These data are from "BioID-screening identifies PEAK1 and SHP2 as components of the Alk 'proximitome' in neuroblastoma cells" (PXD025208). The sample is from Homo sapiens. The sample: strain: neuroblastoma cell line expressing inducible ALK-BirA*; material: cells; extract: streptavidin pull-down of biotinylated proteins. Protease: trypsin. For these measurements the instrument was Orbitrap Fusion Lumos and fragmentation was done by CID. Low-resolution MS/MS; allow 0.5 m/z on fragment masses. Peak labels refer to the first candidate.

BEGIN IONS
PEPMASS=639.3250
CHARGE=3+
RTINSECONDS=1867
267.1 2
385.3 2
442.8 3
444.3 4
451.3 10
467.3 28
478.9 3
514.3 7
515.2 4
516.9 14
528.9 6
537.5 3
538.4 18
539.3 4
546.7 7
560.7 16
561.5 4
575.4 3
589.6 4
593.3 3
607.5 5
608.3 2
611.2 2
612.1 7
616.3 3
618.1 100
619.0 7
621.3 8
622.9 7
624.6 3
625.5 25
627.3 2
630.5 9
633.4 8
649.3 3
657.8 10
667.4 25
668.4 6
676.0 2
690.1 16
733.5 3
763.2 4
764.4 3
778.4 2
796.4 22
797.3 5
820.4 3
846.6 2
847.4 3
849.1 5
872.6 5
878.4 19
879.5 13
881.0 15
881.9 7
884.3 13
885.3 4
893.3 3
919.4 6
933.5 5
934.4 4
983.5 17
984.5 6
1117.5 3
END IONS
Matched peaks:
451.3 y1 +K[+304.2071]
538.4 y2 +S
667.4 y3 +E
796.4 y4 +E
933.5 y5 +H
467.3 y5++
516.9 y6++ +V
884.3 b5
442.8 b5++
983.5 b6 +V
560.7 b7++ +H
625.5 b8++ +E
690.1 b9++ +E
633.4 prec-H2O+++
539.3 y2 13C
668.4 y3 13C
797.3 y4 13C
885.3 b5 13C
934.4 y5 13C
984.5 b6 13C
Hits:
1) [+304.2071]-SSEM[+15.9949]EVHEESK[+304.2071], probability 99%
Formula: C67[13C]14H132N16[15N]4O30S
Precursor mass error: +2.2 ppm
Intensity explained: 44%
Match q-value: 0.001
Organism: Homo sapiens
Measured neutral mass: 1914.953 Da
Order taken from the database: S1-E5